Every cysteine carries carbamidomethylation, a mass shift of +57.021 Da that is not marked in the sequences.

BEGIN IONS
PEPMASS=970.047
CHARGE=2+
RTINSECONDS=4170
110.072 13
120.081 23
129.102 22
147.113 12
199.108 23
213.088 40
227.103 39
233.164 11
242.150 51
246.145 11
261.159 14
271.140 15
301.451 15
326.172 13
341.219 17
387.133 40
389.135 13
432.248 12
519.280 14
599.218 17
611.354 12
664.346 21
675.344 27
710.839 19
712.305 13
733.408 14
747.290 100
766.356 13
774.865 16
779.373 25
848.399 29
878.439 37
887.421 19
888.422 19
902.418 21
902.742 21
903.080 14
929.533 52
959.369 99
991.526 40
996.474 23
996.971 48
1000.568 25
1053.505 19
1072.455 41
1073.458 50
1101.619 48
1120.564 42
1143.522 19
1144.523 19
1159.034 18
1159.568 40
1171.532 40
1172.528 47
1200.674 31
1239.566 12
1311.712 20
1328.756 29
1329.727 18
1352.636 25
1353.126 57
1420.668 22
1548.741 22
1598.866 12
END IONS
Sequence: IQVNGVQVTAPVTLSN[+0.9840]GIK
Confidence: 85%
PTMs: deamidation on N16; Monoisotopic mass: 1938.0786 Da; Precursor neutral mass: 1938.079 Da
Identified fragments: y1-H2O (129.102), y1 (147.113), b2 (242.150), b3 (341.219), y4 (432.248), y5 (519.280), b6 (611.354), y7 (733.408), y9 (929.533), y10 (1000.568), y11 (1101.619), y12 (1200.674), y13-NH3 (1311.712), y13 (1328.756), y16 (1598.866)

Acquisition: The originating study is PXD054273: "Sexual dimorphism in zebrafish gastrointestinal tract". Organism of origin: Danio rerio. The protein sample was treated with trypsin for digestion. Mass spectrometer: Q Exactive HF. Fragmentation method: HCD.